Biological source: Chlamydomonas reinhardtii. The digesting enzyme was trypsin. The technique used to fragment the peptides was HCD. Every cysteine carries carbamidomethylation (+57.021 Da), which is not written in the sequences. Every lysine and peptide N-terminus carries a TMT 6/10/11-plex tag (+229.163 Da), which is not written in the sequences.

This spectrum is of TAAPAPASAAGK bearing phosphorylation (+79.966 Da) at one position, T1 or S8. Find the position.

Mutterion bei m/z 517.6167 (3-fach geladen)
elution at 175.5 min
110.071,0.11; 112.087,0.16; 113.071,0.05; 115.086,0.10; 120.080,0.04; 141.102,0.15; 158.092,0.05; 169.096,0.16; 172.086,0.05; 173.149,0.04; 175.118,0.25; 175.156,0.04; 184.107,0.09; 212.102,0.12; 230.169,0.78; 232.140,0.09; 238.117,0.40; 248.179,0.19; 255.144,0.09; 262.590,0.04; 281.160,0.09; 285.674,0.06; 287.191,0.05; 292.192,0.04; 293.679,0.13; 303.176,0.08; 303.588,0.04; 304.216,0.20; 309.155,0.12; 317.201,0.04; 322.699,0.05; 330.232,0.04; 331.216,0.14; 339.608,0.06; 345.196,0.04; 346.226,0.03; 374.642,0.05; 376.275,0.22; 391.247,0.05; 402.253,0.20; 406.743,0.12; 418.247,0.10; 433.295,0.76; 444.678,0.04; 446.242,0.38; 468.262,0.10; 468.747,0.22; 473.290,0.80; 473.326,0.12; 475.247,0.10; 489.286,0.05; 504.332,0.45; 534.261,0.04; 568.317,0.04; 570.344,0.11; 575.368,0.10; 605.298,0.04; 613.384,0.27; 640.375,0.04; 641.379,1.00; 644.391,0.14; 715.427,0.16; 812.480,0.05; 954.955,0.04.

The peptide is TAAPAPAS[Phospho]AAGK, with the modification on S8. When tested against b2 at 402.253, b3 at 473.290 and b5 at 641.379, the placement at S8 holds and the placement at T1 does not.

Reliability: 0.99
What each peak is: 641.379 (b5) | 473.290 (b3) | 230.169 (whole tag) | 433.295 (y2) | 504.332 (y3) | 613.384 (a5) | 376.275 (y1) | 402.253 (b2) | 169.096 (internal AP) | 715.427 (y6-H3PO4) | 141.102 (internal AP-CO) | 331.216 (b1) | 644.391 (y5-H3PO4) | 406.743 (y7-H3PO4(2+)) | 570.344 (b4) | 575.368 (y4) | 322.699 (y5-H3PO4(2+)) | 812.480 (y7-H3PO4)